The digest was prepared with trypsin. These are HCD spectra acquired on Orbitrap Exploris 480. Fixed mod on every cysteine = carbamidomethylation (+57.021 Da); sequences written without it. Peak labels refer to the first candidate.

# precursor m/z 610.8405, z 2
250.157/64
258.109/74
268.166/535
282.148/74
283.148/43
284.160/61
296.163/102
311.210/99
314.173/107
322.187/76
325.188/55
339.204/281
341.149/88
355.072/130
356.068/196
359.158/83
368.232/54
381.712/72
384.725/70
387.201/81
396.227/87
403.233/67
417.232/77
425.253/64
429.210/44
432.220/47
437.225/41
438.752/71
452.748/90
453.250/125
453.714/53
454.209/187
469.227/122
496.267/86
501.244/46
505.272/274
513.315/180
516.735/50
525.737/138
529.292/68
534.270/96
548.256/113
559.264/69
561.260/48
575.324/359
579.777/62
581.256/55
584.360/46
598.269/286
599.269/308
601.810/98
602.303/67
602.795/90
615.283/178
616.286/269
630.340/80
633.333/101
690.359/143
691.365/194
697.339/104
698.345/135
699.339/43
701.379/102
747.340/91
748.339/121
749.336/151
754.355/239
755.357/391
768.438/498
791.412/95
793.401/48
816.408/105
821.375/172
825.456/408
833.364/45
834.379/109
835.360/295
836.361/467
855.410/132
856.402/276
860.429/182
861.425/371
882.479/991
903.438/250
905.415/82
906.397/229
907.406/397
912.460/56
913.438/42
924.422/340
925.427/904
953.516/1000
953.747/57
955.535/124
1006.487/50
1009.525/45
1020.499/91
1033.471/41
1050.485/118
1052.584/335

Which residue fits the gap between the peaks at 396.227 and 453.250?
The difference is 57.023, which corresponds to glycine (G), residue mass 57.021.

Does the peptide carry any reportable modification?
No, there is none to report.

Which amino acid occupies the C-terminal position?
It is arginine (R).

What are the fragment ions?
- y(5), 513.315
- y(6), 584.360
- y(8), 768.438
- y(8)^2, 384.725
- y(9), 825.456
- y(10), 882.479
- y(11), 953.516
- y(12), 1052.584
- y(13)^2, 575.324
- b(3), 268.166
- b(4), 339.204
- b(5), 396.227
- b(6), 453.250
- b(3)-H2O, 250.157
- b(9)-H2O, 690.359
- a(4), 311.210
- a(5), 368.232
- a(6), 425.253
- internal-PVAG, 325.188

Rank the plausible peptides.
  APVAGGPSAPVAAR - 0.99
Likely also present: EALASMGGNPDR (2+, m/z 609.28): b(3) 314.173, y(3) 387.201, y(4) 501.244, y(6) 615.283, y(8) 833.364